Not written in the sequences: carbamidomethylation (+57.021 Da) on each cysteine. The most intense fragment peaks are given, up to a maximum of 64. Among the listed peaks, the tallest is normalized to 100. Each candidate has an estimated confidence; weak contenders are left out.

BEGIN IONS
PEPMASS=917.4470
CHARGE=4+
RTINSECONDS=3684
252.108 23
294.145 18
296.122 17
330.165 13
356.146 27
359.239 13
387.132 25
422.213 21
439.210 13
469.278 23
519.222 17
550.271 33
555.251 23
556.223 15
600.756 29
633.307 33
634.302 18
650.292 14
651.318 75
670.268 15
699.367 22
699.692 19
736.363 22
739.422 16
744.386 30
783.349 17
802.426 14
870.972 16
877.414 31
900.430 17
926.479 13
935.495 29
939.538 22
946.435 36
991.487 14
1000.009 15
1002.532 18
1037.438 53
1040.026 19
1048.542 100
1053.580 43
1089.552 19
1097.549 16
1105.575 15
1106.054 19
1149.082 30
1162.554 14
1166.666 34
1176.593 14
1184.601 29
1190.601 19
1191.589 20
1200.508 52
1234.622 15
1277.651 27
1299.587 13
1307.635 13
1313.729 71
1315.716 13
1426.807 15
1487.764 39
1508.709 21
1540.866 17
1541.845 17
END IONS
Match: NHGIQTPECYVASNPEEAENIFLNSLNRPGAPK [0.99]
Modified residues: only the fixed ones
Mass error: +1.5 ppm
Explained intensity: 68%
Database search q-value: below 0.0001
Protein's organism: Phaeodactylum tricornutum
Explained peaks: y(19)(2+) at 1048.542; b(6) at 651.318; y(12) at 1313.729; b(9) at 1037.438; b(10) at 1200.508; y(10) at 1053.580; y(11) at 1166.666; b(5) at 550.271; b(6)-H2O at 633.307; b(8) at 877.414; y(21)(2+) at 1149.082; y(22)(2+) at 1184.601; b(10)(2+) at 600.756; y(17)(2+) at 935.495; internal-PEE at 356.146; internal-PEC at 387.132; b(2) at 252.108; y(5) at 469.278; y(19)(3+) at 699.367; y(9) at 939.538; y(27)(2+) at 1508.709; b(4) at 422.213; y(19)-NH3(2+) at 1040.026; b(6)-NH3 at 634.302; y(14) at 1540.866; b(9)(2+) at 519.222; y(7) at 739.422; y(16)(2+) at 870.972; internal-PEEAE at 556.223; y(20)(2+) at 1105.575; y(18)(2+) at 1000.009; internal-PEEAEN at 670.268; y(13) at 1426.807; b(11)(2+) at 650.292; y(18)-NH3(2+) at 991.487; b(11) at 1299.587; y(17)-H2O(2+) at 926.479; b(8)(2+) at 439.210

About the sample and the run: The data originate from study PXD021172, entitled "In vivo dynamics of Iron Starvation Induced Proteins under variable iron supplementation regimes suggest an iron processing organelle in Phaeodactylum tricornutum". Taxon: Phaeodactylum tricornutum. Sample conditions: material: cells. Proteins were cut into peptides with trypsin. Acquisition instrument: Q Exactive Plus.